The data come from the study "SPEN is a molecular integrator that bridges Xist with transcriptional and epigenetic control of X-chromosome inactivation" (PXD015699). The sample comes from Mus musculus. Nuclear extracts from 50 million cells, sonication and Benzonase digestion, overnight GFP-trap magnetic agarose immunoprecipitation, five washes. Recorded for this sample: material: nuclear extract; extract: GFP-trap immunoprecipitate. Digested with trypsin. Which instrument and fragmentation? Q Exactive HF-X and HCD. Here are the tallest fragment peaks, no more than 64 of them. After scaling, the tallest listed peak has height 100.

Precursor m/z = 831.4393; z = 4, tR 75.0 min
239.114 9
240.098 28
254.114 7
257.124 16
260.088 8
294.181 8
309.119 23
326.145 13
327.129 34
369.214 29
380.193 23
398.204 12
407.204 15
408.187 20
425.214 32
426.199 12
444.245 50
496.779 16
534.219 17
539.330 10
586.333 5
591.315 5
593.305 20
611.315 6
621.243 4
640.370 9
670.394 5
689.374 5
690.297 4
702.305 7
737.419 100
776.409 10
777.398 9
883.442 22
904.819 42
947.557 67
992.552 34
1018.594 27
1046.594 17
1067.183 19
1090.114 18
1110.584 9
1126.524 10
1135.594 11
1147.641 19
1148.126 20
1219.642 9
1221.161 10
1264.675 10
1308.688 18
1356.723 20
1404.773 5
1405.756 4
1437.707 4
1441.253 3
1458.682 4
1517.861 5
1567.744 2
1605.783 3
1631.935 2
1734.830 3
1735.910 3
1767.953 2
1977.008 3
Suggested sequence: QQSVPAPSSFDSPVQHLLEEKAPLPPVPAEK
Est. probability: 90%
Elemental formula: C150H236N38O47; Calculated monoisotopic mass: 3321.7245 Da; Error: +1.1 ppm; Intensity explained: 63%; Cleavages seen: 13 of 30; Protein match: Ankyrin repeat domain-containing protein 11 (Ankrd11, E9Q4F7); Position in protein: 1797-1827; Taxon: Mus musculus; Observed mass: 3321.728 Da
Labelled peaks:
m/z 444.245: y(4)
m/z 640.370: y(6)
m/z 737.419: y(7)
m/z 369.214: y(7)++
m/z 947.557: y(9)
m/z 1018.594: y(10)
m/z 1404.773: y(13)
m/z 1517.861: y(14)
m/z 1046.594: y(19)++
m/z 1090.114: y(20)++
m/z 1221.161: y(22)++
m/z 1264.675: y(23)++
m/z 1356.723: y(25)++
m/z 904.819: y(25)+++
m/z 257.124: b(2)
m/z 611.315: b(6)
m/z 239.114: b(2)-H2O
m/z 240.098: b(2)-NH3
m/z 326.145: b(3)-H2O
m/z 327.129: b(3)-NH3
m/z 425.214: b(4)-H2O
m/z 426.199: b(4)-NH3
m/z 593.305: b(6)-H2O
m/z 777.398: b(8)-H2O
m/z 1126.524: b(11)-H2O
m/z 294.181: internal-PPV
m/z 534.219: internal-PSSFD
m/z 591.315: internal-PPVPAE